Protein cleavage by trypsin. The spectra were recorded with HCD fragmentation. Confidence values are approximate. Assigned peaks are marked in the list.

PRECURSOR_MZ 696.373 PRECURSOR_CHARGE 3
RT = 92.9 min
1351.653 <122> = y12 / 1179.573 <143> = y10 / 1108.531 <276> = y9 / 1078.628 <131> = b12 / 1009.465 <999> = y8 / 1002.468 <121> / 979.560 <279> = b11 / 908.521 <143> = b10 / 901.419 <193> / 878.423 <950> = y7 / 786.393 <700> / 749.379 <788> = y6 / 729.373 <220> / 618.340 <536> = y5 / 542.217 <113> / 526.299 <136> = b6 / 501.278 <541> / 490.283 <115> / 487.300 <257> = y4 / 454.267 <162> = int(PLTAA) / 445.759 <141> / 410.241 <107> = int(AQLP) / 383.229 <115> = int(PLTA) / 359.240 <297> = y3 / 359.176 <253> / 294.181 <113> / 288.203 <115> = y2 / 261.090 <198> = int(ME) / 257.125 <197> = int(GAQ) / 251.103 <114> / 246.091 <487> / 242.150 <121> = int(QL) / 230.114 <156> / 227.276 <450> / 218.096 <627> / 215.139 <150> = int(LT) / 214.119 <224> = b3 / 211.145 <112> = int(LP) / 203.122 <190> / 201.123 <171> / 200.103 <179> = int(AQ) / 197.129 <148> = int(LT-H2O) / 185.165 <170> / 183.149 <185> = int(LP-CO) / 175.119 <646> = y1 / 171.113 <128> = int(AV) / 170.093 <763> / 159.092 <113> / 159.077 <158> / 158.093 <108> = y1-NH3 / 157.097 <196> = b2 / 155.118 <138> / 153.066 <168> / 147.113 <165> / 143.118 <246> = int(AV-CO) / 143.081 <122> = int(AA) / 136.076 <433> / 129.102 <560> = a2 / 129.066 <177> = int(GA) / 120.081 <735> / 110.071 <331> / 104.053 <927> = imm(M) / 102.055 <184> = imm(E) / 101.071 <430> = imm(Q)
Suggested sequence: GVGAQLPLTAAVMEMMQALR, probability 90%
Theoretical neutral mass: 2086.0737 Da; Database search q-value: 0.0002; Neutral mass: 2086.097 Da; Residues the ladder does not order: G1-V2, A4-L6, P7-L8, T9-A10